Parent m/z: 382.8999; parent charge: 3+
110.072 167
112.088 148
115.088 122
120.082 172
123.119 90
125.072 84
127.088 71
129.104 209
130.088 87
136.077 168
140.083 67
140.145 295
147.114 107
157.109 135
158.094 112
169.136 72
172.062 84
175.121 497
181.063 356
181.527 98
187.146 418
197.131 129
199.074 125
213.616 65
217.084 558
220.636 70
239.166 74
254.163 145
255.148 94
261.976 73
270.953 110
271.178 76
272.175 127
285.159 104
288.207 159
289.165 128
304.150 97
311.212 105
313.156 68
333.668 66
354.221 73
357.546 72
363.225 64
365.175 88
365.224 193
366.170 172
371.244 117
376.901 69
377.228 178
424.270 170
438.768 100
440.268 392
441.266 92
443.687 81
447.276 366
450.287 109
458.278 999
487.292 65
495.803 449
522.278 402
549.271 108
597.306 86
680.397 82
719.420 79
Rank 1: RPPVTRPAPR
How sure: 99%
Elemental formula: C50H87N19O12; Theoretical neutral mass: 1145.6782 Da; Intensity explained: 30%; Bond coverage: 6 of 9; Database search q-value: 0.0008; From protein: Protein claret segregational (ncd, P20480); Observed mass: 1145.678 Da; Residues whose order the peaks leave open: P3-V4, T5-R6, P7-A8
Fragment assignments:
175.12	y(1)
272.18	y(2)
440.27	y(4)
220.64	y(4)++
447.28	y(8)++
495.80	y(9)++
254.16	b(2)
450.29	b(4)
354.22	b(6)++
157.11	y(1)-H2O
158.09	y(1)-NH3
255.15	y(2)-NH3
680.40	y(6)-NH3
438.77	y(8)-NH3++
487.29	y(9)-NH3++
376.90	precursor-H2O+++
377.23	precursor-NH3+++
112.09	imm. R-NH3

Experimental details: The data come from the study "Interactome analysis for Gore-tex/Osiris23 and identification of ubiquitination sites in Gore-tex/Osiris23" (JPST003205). In terms of species, the sample is from Drosophila melanogaster. Sample details: strain: Schneider 2 (S2) cells; material: cultured cells; medium: Sf-900II serum-free medium. enzyme=trypsin.